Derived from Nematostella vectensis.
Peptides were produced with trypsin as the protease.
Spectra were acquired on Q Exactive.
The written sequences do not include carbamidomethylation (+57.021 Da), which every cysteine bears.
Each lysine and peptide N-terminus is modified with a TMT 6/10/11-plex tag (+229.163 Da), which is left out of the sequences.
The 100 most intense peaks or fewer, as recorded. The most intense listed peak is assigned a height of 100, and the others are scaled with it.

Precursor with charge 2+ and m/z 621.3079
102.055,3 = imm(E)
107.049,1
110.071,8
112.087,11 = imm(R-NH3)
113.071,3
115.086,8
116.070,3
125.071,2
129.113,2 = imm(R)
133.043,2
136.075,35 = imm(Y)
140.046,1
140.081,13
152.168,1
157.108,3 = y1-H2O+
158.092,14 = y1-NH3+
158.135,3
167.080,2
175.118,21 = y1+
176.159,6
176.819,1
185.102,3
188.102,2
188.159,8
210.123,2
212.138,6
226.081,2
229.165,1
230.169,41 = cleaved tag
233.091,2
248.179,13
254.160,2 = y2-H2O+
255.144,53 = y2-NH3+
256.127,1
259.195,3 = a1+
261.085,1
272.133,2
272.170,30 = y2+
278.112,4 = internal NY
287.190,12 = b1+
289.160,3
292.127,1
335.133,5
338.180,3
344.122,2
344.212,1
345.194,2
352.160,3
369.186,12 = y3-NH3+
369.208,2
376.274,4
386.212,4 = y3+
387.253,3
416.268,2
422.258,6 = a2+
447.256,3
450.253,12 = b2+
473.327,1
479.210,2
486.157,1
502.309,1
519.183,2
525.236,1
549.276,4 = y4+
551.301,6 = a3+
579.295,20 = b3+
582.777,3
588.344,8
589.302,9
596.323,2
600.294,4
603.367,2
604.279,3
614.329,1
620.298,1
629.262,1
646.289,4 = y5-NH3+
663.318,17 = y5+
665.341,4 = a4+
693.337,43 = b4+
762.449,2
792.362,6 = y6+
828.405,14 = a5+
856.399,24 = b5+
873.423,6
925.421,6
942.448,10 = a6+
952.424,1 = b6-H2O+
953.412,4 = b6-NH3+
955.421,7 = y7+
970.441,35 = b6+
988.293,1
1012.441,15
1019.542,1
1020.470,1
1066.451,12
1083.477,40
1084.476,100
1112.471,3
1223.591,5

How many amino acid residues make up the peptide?
Residues: 8.

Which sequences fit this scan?
#1 GYENYNPR: very high, 99%